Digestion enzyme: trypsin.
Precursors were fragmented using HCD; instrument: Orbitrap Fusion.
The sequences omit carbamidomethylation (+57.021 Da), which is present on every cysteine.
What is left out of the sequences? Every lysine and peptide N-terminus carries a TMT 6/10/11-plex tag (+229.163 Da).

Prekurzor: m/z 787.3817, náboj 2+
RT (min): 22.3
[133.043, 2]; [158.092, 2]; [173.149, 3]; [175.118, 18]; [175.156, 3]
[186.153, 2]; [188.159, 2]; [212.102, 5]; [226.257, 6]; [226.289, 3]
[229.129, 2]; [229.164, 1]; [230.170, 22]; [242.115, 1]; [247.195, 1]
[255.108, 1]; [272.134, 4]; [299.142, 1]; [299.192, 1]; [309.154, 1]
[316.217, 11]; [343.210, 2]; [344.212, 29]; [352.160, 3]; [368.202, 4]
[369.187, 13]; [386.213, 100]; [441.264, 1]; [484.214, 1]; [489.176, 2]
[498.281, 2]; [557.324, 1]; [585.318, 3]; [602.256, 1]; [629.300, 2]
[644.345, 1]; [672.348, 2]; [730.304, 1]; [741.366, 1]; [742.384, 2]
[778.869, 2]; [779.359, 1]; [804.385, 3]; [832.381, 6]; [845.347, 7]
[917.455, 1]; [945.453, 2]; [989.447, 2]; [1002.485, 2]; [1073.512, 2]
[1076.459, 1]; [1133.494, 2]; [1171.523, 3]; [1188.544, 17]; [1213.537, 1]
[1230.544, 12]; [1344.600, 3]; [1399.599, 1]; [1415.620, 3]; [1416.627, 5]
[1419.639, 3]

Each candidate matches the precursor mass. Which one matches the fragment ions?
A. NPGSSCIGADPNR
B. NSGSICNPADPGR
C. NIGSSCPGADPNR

A

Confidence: 99%
Explained peaks:
175.118 y1
386.213 y3
629.300 y6
742.384 y7
989.447 y9
1076.459 y10
1133.494 y11
1230.544 y12
344.212 b1
441.264 b2
498.281 b3
585.318 b4
672.348 b5
832.381 b6
945.453 b7
1002.485 b8
1073.512 b9
1188.544 b10
158.092 y1-NH3
272.134 y2-NH3
368.202 y3-H2O
369.187 y3-NH3
484.214 y4-NH3
1213.537 y12-NH3
1171.523 b10-NH3
316.217 a1
557.324 a4
804.385 a6
778.869 prec-NH3²⁺
212.102 PN internal
489.176 PGSSC internal
602.256 PGSSCI internal
133.043 imm. C(cam)
230.170 cleaved tag